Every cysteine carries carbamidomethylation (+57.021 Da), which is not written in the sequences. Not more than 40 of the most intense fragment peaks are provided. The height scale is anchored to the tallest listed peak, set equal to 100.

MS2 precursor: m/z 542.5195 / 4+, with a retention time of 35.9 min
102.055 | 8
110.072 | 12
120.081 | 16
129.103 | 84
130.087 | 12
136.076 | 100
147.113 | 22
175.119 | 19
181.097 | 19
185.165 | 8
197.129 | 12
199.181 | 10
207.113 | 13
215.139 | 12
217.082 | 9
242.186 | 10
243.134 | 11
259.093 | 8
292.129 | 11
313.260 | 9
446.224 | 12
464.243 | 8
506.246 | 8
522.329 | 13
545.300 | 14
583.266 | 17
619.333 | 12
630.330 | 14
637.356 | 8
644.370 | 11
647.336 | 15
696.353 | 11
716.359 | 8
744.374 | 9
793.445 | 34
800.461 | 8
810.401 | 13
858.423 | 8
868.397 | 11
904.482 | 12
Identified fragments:
147.113 y1
647.336 y5
810.401 y6
242.186 b2
630.330 b5
129.103 y1-H2O
130.087 y1-NH3
102.055 imm. E
136.076 imm. Y
Peptide call: LKQMEVQLEEEYEDKQK (prob. 0.90)
Mods: none; Monoisotopic mass: 2166.0515 Da; Share of listed intensity explained: 43%; Neutral mass: 2166.049 Da

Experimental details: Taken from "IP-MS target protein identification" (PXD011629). The sample: material: SDS-PAGE gel band of immunoprecipitate; treatment: immunoprecipitation with monoclonal antibody; extract: antibody pull-down, in-gel digest. The proteins had been digested by trypsin. The fragmentation method was HCD.